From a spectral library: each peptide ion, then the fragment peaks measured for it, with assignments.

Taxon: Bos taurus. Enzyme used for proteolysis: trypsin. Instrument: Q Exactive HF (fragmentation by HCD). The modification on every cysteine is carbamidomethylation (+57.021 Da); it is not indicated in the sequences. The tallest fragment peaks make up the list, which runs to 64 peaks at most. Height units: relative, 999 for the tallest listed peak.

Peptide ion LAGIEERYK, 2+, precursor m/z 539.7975
mz 142.070, intensity 72
mz 143.117, intensity 199
mz 145.097, intensity 95
mz 147.113, intensity 182, label y1
mz 157.133, intensity 450, label a2
mz 158.093, intensity 110
mz 171.149, intensity 124
mz 173.093, intensity 154
mz 175.120, intensity 403
mz 185.128, intensity 292, label b2
mz 201.123, intensity 116
mz 204.134, intensity 92
mz 216.147, intensity 189
mz 216.172, intensity 999
mz 242.149, intensity 185, label b3
mz 251.105, intensity 125
mz 271.177, intensity 85
mz 272.178, intensity 196
mz 283.144, intensity 140
mz 303.964, intensity 105
mz 303.999, intensity 281
mz 338.182, intensity 101
mz 351.796, intensity 90
mz 428.190, intensity 83
mz 447.741, intensity 387, label y7 2+
mz 448.236, intensity 132
mz 483.255, intensity 486, label y8 2+
mz 522.273, intensity 169
mz 595.321, intensity 154, label y4
mz 628.278, intensity 90
mz 670.313, intensity 165
mz 724.364, intensity 365, label y5
mz 744.868, intensity 194
mz 751.844, intensity 125
mz 808.766, intensity 106
mz 847.437, intensity 128
mz 894.466, intensity 798, label y7
mz 965.508, intensity 337, label y8
Reliability: 0.99